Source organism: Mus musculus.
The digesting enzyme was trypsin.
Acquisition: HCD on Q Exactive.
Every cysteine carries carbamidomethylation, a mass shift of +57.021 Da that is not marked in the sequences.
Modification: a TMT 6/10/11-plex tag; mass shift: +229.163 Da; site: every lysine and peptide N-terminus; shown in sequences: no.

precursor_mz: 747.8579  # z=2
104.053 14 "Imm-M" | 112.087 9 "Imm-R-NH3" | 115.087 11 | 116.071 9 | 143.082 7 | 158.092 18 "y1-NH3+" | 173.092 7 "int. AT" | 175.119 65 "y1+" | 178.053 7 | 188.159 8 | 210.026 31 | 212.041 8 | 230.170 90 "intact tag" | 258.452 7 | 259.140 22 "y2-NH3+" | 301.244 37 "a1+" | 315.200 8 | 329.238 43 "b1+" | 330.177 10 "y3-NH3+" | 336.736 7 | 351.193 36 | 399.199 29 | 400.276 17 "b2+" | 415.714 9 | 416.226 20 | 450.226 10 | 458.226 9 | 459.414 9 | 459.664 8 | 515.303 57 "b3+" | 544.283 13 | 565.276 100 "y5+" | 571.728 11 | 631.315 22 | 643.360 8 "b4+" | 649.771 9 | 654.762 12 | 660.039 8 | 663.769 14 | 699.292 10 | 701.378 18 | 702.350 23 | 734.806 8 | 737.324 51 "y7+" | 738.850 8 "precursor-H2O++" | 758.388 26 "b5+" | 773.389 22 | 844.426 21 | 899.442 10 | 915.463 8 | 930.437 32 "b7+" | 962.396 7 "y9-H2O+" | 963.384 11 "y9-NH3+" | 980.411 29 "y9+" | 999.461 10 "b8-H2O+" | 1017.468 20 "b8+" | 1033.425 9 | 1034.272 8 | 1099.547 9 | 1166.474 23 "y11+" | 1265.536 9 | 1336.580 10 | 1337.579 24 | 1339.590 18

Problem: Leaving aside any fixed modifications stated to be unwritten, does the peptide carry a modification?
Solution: None.

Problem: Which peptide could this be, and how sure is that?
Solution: VADQDGDSMATR 0.99

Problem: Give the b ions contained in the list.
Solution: b1, b2, b3, b4, b5, b7 and b8.

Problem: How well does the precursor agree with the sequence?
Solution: That is an error of +2.0 ppm, since the calculated m/z is 747.8564.